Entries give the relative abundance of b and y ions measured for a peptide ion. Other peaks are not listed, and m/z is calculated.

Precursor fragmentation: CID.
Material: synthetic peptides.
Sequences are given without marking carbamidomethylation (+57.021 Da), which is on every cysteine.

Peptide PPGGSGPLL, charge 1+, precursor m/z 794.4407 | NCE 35
- m/z 252.13 intensidad 4 (b3)
- m/z 309.16 intensidad 12 (b4)
- m/z 342.24 intensidad 13 (y3)
- m/z 396.19 intensidad 15 (b5)
- m/z 399.26 intensidad 9 (y4)
- m/z 453.21 intensidad 14 (b6)
- m/z 486.29 intensidad 5 (y5)
- m/z 543.31 intensidad 6 (y6)
- m/z 550.26 intensidad 1 (b7)
- m/z 600.34 intensidad 14 (y7)
- m/z 663.35 intensidad 53 (b8)
- m/z 697.39 intensidad 100 (y8)

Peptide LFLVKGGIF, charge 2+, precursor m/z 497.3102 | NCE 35
- m/z 166.09 intensidad 7 (y1)
- m/z 261.16 intensidad 45 (b2)
- m/z 279.17 intensidad 4 (y2)
- m/z 329.72 intensidad 5 (b6++)
- m/z 358.23 intensidad 2 (b7++)
- m/z 367.23 intensidad 3 (y7++)
- m/z 374.24 intensidad 21 (b3)
- m/z 393.21 intensidad 2 (y4)
- m/z 414.77 intensidad 12 (b8++)
- m/z 440.77 intensidad 5 (y8++)
- m/z 473.31 intensidad 12 (b4)
- m/z 521.31 intensidad 12 (y5)
- m/z 620.38 intensidad 33 (y6)
- m/z 715.45 intensidad 1 (b7)
- m/z 733.46 intensidad 100 (y7)
- m/z 828.53 intensidad 11 (b8)
- m/z 880.53 intensidad 2 (y8)

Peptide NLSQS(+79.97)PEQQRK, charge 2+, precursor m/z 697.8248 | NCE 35
- m/z 228.13 intensidad 5 (b2)
- m/z 303.21 intensidad 4 (y2)
- m/z 315.17 intensidad 3 (b3)
- m/z 393.22 intensidad 5 (y6++)
- m/z 431.27 intensidad 6 (y3)
- m/z 443.22 intensidad 3 (b4)
- m/z 476.72 intensidad 2 (y7++)
- m/z 540.75 intensidad 3 (y8++)
- m/z 559.33 intensidad 15 (y4)
- m/z 584.26 intensidad 35 (y9++)
- m/z 624.77 intensidad 4 (b10++)
- m/z 640.80 intensidad 100 (y10++)
- m/z 688.37 intensidad 6 (y5)
- m/z 785.43 intensidad 52 (y6)
- m/z 836.32 intensidad 6 (b7)
- m/z 952.42 intensidad 8 (y7)
- m/z 964.38 intensidad 2 (b8)
- m/z 1080.48 intensidad 2 (y8)
- m/z 1092.44 intensidad 1 (b9)
- m/z 1248.54 intensidad 3 (b10)

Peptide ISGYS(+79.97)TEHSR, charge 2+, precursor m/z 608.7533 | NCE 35
- m/z 175.12 intensidad 3 (y1)
- m/z 201.12 intensidad 9 (b2)
- m/z 258.14 intensidad 5 (b3)
- m/z 262.15 intensidad 17 (y2)
- m/z 315.15 intensidad 1 (y5++)
- m/z 399.21 intensidad 31 (y3)
- m/z 421.21 intensidad 8 (b4)
- m/z 478.18 intensidad 1 (b8++)
- m/z 480.18 intensidad 6 (y7++)
- m/z 508.70 intensidad 100 (y8++)
- m/z 521.70 intensidad 2 (b9++)
- m/z 528.25 intensidad 16 (y4)
- m/z 552.21 intensidad 84 (y9++)
- m/z 588.21 intensidad 4 (b5)
- m/z 629.30 intensidad 27 (y5)
- m/z 796.30 intensidad 21 (y6)
- m/z 818.30 intensidad 3 (b7)
- m/z 955.36 intensidad 6 (b8)
- m/z 959.36 intensidad 3 (y7)
- m/z 1016.38 intensidad 12 (y8)
- m/z 1042.39 intensidad 3 (b9)
- m/z 1103.42 intensidad 4 (y9)

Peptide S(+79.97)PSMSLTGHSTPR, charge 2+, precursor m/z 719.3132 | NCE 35
- m/z 265.06 intensidad 2 (b2)
- m/z 272.17 intensidad 8 (y2)
- m/z 327.67 intensidad 2 (y6++)
- m/z 352.09 intensidad 2 (b3)
- m/z 373.22 intensidad 7 (y3)
- m/z 378.19 intensidad 1 (y7++)
- m/z 460.25 intensidad 23 (y4)
- m/z 478.25 intensidad 5 (y9++)
- m/z 483.13 intensidad 2 (b4)
- m/z 489.69 intensidad 29 (b9++)
- m/z 533.21 intensidad 3 (b10++)
- m/z 543.77 intensidad 11 (y10++)
- m/z 570.16 intensidad 5 (b5)
- m/z 583.73 intensidad 4 (b11++)
- m/z 587.29 intensidad 66 (y11++)
- m/z 597.31 intensidad 14 (y5)
- m/z 632.26 intensidad 3 (b12++)
- m/z 635.81 intensidad 100 (y12++)
- m/z 654.33 intensidad 21 (y6)
- m/z 683.25 intensidad 18 (b6)
- m/z 755.38 intensidad 12 (y7)
- m/z 868.46 intensidad 6 (y8)
- m/z 955.50 intensidad 16 (y9)
- m/z 978.38 intensidad 4 (b9)
- m/z 1065.41 intensidad 1 (b10)
- m/z 1086.54 intensidad 6 (y10)
- m/z 1166.45 intensidad 4 (b11)

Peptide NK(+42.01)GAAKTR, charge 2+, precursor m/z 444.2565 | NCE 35
- m/z 175.12 intensidad 4 (y1)
- m/z 276.17 intensidad 9 (y2)
- m/z 285.16 intensidad 46 (b2)
- m/z 302.18 intensidad 2 (y6++)
- m/z 342.18 intensidad 6 (b3)
- m/z 387.24 intensidad 23 (y7++)
- m/z 404.26 intensidad 8 (y3)
- m/z 413.21 intensidad 10 (b4)
- m/z 475.30 intensidad 15 (y4)
- m/z 484.25 intensidad 3 (b5)
- m/z 546.34 intensidad 10 (y5)
- m/z 603.36 intensidad 100 (y6)
- m/z 612.35 intensidad 1 (b6)
- m/z 713.39 intensidad 2 (b7)
- m/z 773.46 intensidad 1 (y7)